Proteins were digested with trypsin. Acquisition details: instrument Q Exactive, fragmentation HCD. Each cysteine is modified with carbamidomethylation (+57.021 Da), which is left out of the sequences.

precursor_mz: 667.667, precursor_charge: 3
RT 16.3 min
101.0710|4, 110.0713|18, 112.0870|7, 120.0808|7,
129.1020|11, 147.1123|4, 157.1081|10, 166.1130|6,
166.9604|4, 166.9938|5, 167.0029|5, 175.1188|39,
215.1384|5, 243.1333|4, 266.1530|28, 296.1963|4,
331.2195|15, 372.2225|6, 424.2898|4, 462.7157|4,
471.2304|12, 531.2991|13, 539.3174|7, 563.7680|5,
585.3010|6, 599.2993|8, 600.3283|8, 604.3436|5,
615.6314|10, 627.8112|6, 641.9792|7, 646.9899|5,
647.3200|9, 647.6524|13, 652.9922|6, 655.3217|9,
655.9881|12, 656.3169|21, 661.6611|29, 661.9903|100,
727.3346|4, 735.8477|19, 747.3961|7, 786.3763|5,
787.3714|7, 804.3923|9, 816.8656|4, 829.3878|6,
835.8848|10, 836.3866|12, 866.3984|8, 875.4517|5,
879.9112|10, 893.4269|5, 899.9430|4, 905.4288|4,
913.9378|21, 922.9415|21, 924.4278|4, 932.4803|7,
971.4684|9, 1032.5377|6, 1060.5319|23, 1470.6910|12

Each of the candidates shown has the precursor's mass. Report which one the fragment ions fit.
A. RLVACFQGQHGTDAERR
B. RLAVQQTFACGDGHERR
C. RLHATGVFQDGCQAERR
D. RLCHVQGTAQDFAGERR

Candidate A. Matching the b and y ions to the spectrum gives 22 for A, 7 for B, 11 for C and 8 for D.

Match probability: 0.99
Ions assigned:
- 175.1188: y1
- 331.2195: y2
- 166.1130: y2(2+)
- 531.2991: y4
- 266.1530: y4(2+)
- 804.3923: y7
- 471.2304: y8(2+)
- 563.7680: y10(2+)
- 816.8656: y14(2+)
- 866.3984: y15(2+)
- 922.9415: y16(2+)
- 615.6314: y16(3+)
- 600.3283: b5
- 747.3961: b6
- 875.4517: b7
- 932.4803: b8
- 1060.5319: b9
- 599.2993: b10(2+)
- 627.8112: b11(2+)
- 1470.6910: b13
- 735.8477: b13(2+)
- 835.8848: b15(2+)
- 913.9378: b16(2+)
- 157.1081: y1-H2O
- 786.3763: y7-H2O
- 787.3714: y7-NH3
- 924.4278: y8-NH3
- 462.7157: y8-NH3(2+)
- 727.3346: b13-NH3(2+)
- 905.4288: b16-NH3(2+)
- 1032.5377: a9
- 661.6611: p-H2O(3+)
- 661.9903: p-NH3(3+)
- 101.0710: immonium Q
- 110.0713: immonium H
- 112.0870: immonium R-NH3
- 120.0808: immonium F
- 836.3866: b15(2+) isotope